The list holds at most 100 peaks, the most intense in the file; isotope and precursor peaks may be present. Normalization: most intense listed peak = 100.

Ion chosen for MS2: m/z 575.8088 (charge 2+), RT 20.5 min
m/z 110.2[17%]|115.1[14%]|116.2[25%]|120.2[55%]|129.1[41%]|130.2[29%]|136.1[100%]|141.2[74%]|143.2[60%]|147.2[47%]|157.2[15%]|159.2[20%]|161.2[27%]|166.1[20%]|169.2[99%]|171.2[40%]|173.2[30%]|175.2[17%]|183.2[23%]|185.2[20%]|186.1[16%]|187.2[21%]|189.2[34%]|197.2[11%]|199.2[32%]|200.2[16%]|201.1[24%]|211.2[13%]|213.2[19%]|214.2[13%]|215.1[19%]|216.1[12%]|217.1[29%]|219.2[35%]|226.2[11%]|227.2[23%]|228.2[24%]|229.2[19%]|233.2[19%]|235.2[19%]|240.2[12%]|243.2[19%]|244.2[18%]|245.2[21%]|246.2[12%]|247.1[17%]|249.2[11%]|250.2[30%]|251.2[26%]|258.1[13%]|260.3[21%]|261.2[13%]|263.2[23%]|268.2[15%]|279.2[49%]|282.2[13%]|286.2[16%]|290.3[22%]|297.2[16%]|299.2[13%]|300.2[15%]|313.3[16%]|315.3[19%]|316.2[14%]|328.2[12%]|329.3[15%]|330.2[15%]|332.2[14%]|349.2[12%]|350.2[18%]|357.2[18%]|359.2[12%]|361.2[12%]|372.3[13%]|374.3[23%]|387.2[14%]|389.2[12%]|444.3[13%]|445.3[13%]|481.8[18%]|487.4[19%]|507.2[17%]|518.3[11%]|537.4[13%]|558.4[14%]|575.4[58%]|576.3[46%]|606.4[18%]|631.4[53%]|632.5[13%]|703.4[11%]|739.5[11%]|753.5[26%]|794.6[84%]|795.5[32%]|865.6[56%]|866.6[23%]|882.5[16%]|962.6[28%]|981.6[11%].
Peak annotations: y1-H2O (129.1); imm Y (136.1); y1 (147.2); a2 (161.2); b2-H2O (171.2); b2 (189.2); a3 (258.1); y2 (260.3); b3-H2O (268.2); b3 (286.2); b4 (357.2); y3 (374.3); y4 (487.4); y6 (631.4); y6+i (632.5); y7 (794.6); y7+i (795.5); y8 (865.6); y8+i (866.6); y9 (962.6)
Potential peptides:
1) STPAYGSLNIK | 99%
Monoisotopic mass: 1149.6030 Da
Precursor error: +0.1 ppm
Backbone bonds with an ion: 8 of 10
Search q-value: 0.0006
Measured neutral mass: 1149.603 Da
Order not fixed by the main ion series: S1-T2, G6-S7

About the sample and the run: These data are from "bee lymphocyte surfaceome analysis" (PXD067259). The origin of the sample is Apis mellifera. Recorded for this sample: material: hemocytes; extract: cell-surface tryptic shaving peptides. Protease for the digest: trypsin. The instrument was Orbitrap Exploris 240, and the fragmentation method was HCD. The fragment scans are low resolution (about ±0.5 m/z).